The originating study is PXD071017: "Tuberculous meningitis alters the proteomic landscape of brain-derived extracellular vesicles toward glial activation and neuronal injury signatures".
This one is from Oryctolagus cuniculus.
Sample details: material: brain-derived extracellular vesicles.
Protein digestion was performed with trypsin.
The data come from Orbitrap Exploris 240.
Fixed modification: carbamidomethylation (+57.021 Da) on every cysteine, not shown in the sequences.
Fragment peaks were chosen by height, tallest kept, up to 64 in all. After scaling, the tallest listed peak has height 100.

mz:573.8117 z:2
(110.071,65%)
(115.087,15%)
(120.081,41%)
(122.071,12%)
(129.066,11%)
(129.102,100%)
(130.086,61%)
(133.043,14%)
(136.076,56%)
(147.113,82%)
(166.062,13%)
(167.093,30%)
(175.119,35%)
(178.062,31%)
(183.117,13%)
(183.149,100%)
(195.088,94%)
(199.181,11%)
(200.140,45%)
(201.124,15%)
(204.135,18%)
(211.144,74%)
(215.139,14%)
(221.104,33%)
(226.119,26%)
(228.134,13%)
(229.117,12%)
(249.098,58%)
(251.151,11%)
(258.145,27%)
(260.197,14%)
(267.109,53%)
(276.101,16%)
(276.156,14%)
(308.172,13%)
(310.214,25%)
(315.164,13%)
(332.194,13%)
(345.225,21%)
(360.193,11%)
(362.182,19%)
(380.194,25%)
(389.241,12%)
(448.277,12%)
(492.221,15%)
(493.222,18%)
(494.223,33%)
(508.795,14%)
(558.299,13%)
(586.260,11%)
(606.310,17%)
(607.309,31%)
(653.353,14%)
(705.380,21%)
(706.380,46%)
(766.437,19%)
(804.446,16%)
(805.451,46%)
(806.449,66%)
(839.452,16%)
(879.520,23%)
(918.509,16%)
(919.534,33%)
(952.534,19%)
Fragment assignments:
y1 147.113
y2 260.197
y4 448.277
y7 839.452
y8 952.534
b2 195.088
b3 308.172
b5 586.260
y1-H2O 129.102
y1-NH3 130.086
a2 167.093
immonium H 110.071
immonium Y 136.076
Candidate: GHLDYLSTLK
Est. probability: 95%
Modifications: none | Mass error: +0.7 ppm | From protein: Amino acid transporter heavy chain SLC3A2 (SLC3A2, Q7YQK3) | Location: 146-155 | Protein's organism: Oryctolagus cuniculus | Precursor neutral mass: 1145.609 Da